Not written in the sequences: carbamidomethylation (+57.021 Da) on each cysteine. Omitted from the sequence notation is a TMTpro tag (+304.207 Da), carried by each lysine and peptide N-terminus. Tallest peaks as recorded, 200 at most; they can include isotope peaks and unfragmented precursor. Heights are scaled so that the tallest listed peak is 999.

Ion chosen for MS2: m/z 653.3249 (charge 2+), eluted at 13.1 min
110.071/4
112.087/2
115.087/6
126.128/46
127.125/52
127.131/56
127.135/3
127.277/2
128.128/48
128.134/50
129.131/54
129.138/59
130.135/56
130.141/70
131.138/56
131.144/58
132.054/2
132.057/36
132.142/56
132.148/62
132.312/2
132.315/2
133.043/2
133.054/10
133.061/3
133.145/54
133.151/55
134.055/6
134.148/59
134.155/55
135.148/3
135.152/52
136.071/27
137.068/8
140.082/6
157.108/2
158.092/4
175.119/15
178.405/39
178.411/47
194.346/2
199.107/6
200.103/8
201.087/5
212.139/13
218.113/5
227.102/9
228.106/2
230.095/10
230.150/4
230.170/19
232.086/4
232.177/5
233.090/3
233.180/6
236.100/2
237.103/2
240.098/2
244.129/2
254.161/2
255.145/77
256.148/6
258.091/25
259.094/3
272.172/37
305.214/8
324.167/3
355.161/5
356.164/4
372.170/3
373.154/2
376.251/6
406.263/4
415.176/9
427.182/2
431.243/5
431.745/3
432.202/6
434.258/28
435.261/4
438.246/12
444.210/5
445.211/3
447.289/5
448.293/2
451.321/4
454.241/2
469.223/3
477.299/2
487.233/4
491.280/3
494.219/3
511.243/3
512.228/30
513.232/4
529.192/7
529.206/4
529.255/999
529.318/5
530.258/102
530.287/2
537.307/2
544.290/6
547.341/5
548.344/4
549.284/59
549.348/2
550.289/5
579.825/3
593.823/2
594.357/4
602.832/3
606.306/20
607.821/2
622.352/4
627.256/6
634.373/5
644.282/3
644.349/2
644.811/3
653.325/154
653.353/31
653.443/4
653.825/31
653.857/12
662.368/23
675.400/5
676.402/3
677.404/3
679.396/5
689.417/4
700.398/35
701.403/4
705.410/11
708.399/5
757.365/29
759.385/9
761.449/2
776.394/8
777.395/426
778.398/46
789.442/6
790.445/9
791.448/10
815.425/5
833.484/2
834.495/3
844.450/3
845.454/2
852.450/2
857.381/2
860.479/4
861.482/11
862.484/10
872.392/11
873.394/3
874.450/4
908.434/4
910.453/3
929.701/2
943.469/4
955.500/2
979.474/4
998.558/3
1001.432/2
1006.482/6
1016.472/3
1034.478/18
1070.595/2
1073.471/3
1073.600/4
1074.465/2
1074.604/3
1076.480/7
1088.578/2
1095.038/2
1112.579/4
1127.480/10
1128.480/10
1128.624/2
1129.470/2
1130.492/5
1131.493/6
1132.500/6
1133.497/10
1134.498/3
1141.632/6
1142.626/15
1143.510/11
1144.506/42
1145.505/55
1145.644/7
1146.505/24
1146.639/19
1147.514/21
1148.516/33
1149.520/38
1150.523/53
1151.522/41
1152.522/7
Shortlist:
  EDLDPCPR (confidence 99%)
PTMs: only the fixed ones
Elemental formula: C48[13C]7H89N13[15N]2O19S
Share of listed intensity explained: 74%
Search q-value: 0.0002
Protein: DNA endonuclease RBBP8 (RBBP8, Q99708)
Residues: 870-877
Protein's organism: Homo sapiens
Neutral mass: 1304.635 Da
Identified fragments:
* 112.087 = R-NH3 immonium
* 126.128 = reporter ion
* 127.125 = reporter ion
* 127.131 = reporter ion
* 127.135 = reporter ion
* 128.128 = reporter ion
* 128.134 = reporter ion
* 129.131 = reporter ion
* 129.138 = reporter ion
* 130.135 = reporter ion
* 130.141 = reporter ion
* 131.138 = reporter ion
* 131.144 = reporter ion
* 132.142 = reporter ion
* 132.148 = reporter ion
* 133.043 = C(cam) immonium
* 133.145 = reporter ion
* 133.151 = reporter ion
* 134.148 = reporter ion
* 134.155 = reporter ion
* 135.148 = reporter ion
* 135.152 = reporter ion
* 157.108 = y1-H2O
* 158.092 = y1-NH3
* 175.119 = y1
* 230.095 = int. PC-CO
* 254.161 = y2-H2O
* 255.145 = y2-NH3
* 256.148 = y2-NH3 isotope
* 258.091 = int. PC
* 259.094 = int. PC isotope
* 272.172 = y2
* 305.214 = cleaved tag
* 406.263 = a1
* 415.176 = y3-NH3
* 432.202 = y3
* 434.258 = b1
* 435.261 = b1 isotope
* 511.243 = y4-H2O
* 512.228 = y4-NH3
* 513.232 = y4-NH3 isotope
* 529.255 = y4
* 530.258 = y4 isotope
* 549.284 = b2
* 550.289 = b2 isotope
* 627.256 = y5-NH3
* 634.373 = a3
* 644.282 = y5
* 644.811 = precursor-NH3(2+)
* 653.325 = precursor(2+)
* 653.825 = precursor(2+) isotope
* 662.368 = b3
* 757.365 = y6
* 759.385 = b4-H2O
* 777.395 = b4
* 778.398 = b4 isotope
* 872.392 = y7
* 873.394 = y7 isotope
* 874.450 = b5
* 1006.482 = a6
* 1016.472 = b6-H2O
* 1034.478 = b6

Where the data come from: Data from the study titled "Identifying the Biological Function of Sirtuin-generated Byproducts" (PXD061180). The sample comes from Homo sapiens. Experimental condition: strain: HCT116; material: cell lysate; extract: soluble fraction after 48-58 °C heat gradient; multiplexed treatments: water control, O-acetyl-ADP-ribose, ADP-ribose, nicotinamide, NAD, AMP (1 mM each). Protein cleavage by trypsin. Precursors were fragmented using HCD; instrument: Orbitrap Fusion Lumos.